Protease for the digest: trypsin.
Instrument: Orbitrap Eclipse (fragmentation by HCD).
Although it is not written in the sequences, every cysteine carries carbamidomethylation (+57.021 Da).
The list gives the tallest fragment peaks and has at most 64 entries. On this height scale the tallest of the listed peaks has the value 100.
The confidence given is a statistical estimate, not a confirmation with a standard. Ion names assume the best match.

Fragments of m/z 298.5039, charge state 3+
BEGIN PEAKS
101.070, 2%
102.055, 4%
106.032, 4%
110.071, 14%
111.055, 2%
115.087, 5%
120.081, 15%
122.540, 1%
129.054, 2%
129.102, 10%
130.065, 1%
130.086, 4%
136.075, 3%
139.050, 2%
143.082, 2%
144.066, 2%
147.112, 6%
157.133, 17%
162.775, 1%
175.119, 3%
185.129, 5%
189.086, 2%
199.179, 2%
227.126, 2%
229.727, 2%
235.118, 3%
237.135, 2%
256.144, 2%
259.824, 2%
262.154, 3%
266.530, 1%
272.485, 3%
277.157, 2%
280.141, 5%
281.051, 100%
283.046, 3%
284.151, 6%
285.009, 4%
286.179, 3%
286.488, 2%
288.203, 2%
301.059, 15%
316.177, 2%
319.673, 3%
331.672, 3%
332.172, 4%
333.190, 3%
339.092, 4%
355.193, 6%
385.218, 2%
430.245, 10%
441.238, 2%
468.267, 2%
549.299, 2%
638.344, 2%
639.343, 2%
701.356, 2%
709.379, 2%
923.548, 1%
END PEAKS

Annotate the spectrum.
147.11 is y1 +K, 333.19 is y2 +W, 430.25 is y3 +P, 638.34 is y5 +AH, 319.67 is y5²⁺, 709.38 is y6 +A, 355.19 is y6²⁺, 185.13 is b2 +AL, 129.10 is y1-H2O, 130.09 is y1-NH3, 157.13 is a2, 280.14 is internal AAH, 110.07 is imm(H)

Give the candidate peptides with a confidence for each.
ALAAHPWK
Estimated confidence: very high

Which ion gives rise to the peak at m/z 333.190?
The identity of the m/z 333.190 peak is y2: the last 2 residues (WK), charge 1+.